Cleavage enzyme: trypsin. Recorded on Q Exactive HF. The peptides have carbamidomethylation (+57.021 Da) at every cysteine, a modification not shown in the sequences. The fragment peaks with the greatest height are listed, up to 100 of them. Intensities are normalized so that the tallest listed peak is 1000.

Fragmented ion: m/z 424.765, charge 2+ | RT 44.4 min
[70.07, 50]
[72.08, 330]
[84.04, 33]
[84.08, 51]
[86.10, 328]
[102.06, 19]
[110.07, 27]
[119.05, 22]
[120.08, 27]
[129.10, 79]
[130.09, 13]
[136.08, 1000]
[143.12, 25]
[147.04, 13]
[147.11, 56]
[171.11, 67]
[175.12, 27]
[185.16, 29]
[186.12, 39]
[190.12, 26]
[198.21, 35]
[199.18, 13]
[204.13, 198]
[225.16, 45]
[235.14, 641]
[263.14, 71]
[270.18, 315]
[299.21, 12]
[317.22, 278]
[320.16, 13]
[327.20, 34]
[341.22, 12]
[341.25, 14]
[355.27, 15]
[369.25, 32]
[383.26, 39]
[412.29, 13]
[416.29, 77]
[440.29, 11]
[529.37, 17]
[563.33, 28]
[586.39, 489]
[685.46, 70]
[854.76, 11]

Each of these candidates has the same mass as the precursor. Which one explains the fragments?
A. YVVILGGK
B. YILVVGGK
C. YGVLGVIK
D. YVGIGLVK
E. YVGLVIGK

E = YVGLVIGK. Totals of matched b and y ions: 5 for A, 3 for B, 5 for C, 7 for D and 9 for E.

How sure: secure
Annotation:
* 72.08 = imm. V
* 84.08 = imm. K-NH3
* 86.10 = imm. L/I
* 129.10 = y1-H2O
* 130.09 = y1-NH3
* 136.08 = imm. Y
* 143.12 = internal-GL-CO
* 147.11 = y1
* 171.11 = internal-GL
* 186.12 = y2-H2O
* 204.13 = y2
* 235.14 = a2
* 263.14 = b2
* 270.18 = internal-VGL
* 299.21 = y3-H2O
* 317.22 = y3
* 320.16 = b3
* 369.25 = internal-VGLV
* 383.26 = internal-GLVI
* 416.29 = y4
* 529.37 = y5
* 586.39 = y6
* 685.46 = y7